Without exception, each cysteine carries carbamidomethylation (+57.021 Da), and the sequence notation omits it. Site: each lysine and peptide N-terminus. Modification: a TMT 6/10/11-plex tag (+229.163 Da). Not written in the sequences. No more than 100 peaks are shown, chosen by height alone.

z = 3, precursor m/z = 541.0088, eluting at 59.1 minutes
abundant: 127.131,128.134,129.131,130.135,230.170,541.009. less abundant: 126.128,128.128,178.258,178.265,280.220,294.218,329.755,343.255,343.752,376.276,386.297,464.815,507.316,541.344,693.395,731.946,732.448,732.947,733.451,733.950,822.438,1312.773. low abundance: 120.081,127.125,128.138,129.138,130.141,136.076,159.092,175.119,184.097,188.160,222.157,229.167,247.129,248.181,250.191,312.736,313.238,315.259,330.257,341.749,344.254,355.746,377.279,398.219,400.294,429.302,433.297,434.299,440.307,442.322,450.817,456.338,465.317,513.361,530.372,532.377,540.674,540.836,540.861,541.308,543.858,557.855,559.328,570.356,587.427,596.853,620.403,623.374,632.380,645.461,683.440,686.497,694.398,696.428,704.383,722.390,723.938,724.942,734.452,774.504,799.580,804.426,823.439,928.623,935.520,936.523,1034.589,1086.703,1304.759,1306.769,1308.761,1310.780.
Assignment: KVIEWMK
Confidence in the match: secure
Modifications: only the fixed ones
Theoretical neutral mass: 1620.0042 Da
Intensity explained: 59%
Backbone bonds with an ion: 6 of 6
Order taken from the database: none
Fragment assignments: 126.128 = reporter ion, 127.125 = reporter ion, 127.131 = reporter ion, 128.128 = reporter ion, 128.134 = reporter ion, 128.138 = reporter ion, 129.131 = reporter ion, 129.138 = reporter ion, 130.135 = reporter ion, 130.141 = reporter ion, 159.092 = imm W, 230.170 = tag ion, 294.218 = b1(2+), 343.752 = b2(2+), 344.254 = b2(2+) M+1, 376.276 = y1, 377.279 = y1 M+1, 400.294 = b3(2+), 464.815 = b4(2+), 465.317 = b4(2+) M+1, 507.316 = y2, 541.009 = parent(3+), 541.344 = parent(3+) M+1, 557.855 = b5(2+), 587.427 = b1, 623.374 = b6(2+), 686.497 = b2, 693.395 = y3, 694.398 = y3 M+1, 799.580 = b3, 804.426 = y4-18, 822.438 = y4, 823.439 = y4 M+1, 928.623 = b4, 935.520 = y5, 936.523 = y5 M+1, 1034.589 = y6

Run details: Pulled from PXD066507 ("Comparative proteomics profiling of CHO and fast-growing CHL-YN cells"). Organism(s): Cricetulus griseus. Sample conditions: tmt channels: CHO-K1-IgG cells, CHL-YN-IgG cells, lung tissue (triplicates); fraction: 23. For digestion, trypsin was used. Instrument = Orbitrap Fusion Lumos; fragmentation = HCD.